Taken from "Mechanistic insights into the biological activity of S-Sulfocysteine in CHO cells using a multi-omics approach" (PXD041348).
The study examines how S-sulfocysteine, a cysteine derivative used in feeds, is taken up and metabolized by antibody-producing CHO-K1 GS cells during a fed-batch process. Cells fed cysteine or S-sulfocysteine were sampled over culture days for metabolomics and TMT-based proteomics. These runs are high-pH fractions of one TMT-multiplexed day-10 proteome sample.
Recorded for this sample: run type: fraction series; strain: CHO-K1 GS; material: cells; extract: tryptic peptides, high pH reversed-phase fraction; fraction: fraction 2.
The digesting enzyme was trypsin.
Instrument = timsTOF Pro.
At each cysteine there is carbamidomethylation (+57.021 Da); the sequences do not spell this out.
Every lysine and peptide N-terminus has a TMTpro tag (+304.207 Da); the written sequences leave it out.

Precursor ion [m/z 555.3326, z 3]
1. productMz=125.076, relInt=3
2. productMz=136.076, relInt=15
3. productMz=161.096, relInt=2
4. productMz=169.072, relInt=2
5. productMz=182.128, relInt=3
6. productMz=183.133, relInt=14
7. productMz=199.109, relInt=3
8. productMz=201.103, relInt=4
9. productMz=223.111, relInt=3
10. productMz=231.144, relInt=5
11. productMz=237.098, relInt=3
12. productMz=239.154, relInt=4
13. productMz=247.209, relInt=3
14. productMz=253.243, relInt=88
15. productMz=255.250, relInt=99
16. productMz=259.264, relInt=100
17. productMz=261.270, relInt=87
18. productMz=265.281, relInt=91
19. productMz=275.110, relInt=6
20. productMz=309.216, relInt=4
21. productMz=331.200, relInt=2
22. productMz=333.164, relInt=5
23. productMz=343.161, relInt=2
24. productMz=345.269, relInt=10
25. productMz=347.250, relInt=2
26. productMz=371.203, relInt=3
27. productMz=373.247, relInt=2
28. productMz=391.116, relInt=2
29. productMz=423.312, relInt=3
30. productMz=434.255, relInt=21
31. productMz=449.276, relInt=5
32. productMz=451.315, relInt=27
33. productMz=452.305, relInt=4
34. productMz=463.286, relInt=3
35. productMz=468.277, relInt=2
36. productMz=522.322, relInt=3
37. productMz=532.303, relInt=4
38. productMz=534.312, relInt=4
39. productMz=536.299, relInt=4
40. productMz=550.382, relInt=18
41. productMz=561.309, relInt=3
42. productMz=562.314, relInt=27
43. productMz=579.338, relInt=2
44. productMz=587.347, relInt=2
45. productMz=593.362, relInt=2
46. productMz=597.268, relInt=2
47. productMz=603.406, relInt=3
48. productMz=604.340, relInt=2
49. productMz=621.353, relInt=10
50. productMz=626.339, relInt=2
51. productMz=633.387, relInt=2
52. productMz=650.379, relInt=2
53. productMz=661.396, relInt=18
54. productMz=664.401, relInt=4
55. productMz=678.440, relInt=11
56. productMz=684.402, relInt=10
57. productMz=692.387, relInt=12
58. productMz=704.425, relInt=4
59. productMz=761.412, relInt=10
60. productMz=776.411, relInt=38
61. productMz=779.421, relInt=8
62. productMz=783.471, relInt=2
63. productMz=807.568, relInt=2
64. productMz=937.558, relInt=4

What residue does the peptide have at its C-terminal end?
Lysine, written K.

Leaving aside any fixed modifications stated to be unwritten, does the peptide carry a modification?
Negative.

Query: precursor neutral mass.
1662.976 Da, obtained as 3 × (m/z − 1.00728).

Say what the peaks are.
451.315 -> y1, 550.382 -> y2, 678.440 -> y3, 434.255 -> b1, 562.314 -> b2, 661.396 -> b3, 776.411 -> b4, 534.312 -> a2, 633.387 -> a3

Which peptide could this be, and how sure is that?
EQVDPLQVK
Probability: 0.99
Looks chimeric with: GSSPPGPVPEGLIR, 3+, precursor 556.31. Ions: 536.299 -> b3, 587.347 -> y5, 684.402 -> y6, 783.471 -> y7